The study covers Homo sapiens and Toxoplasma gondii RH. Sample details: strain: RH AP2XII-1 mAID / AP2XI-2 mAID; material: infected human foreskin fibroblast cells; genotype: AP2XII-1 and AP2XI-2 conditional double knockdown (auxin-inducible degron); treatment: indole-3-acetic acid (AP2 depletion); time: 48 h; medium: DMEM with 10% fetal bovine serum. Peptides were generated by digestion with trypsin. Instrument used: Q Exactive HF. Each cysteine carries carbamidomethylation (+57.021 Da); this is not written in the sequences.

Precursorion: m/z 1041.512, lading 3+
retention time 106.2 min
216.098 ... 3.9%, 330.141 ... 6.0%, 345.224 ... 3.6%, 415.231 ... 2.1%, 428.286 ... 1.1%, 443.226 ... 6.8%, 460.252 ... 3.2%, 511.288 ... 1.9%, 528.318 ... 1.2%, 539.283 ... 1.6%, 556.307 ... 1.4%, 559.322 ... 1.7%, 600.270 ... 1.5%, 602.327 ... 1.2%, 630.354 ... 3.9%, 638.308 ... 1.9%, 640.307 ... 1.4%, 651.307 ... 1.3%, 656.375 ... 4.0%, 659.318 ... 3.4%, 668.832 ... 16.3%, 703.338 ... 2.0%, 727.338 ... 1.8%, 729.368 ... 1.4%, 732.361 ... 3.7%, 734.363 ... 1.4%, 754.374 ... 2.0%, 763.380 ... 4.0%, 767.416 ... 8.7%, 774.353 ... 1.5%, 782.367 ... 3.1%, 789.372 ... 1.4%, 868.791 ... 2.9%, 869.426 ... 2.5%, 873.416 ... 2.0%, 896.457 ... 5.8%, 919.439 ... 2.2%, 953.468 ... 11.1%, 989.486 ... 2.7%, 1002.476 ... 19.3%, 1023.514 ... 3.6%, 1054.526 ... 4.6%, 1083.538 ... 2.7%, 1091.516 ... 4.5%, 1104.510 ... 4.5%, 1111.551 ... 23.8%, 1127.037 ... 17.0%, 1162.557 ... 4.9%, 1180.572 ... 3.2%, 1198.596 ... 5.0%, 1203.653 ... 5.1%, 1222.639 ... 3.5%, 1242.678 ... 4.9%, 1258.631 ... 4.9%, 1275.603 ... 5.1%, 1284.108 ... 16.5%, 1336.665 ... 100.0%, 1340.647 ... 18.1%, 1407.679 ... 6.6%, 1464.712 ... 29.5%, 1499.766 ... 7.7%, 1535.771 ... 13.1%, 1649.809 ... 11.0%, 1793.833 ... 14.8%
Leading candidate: SQNLLGDAAATSSLGSNAGAPQGTGEHAVDVAR 0.99
Mods: none
Monoisotopic mass: 3121.5024 Da
Intensity explained: 75%
Bond coverage: 22 of 32
Observed mass: 3121.514 Da
Residues whose order the peaks leave open: S1-Q2, G6-A8, T11-L14, G15-S16, P21-Q22, V31-R33
Peak labels:
* 216.098 = b(2)
* 330.141 = b(3)
* 345.224 = y(3)
* 415.231 = a(4)
* 443.226 = b(4)
* 460.252 = y(4)
* 539.283 = b(5)-17
* 556.307 = b(5)
* 559.322 = y(5)
* 630.354 = y(6)
* 668.832 = y(13)^2
* 767.416 = y(7)
* 782.367 = b(8)-17
* 896.457 = y(8)
* 953.468 = y(9)
* 1054.526 = y(10)
* 1091.516 = y(23)^2
* 1111.551 = y(11)
* 1127.037 = y(24)^2
* 1162.557 = y(25)^2
* 1275.603 = y(28)-17^2
* 1284.108 = y(28)^2
* 1336.665 = y(13)
* 1340.647 = y(29)^2
* 1407.679 = y(14)
* 1464.712 = y(15)
* 1535.771 = y(16)
* 1649.809 = y(17)
* 1793.833 = y(19)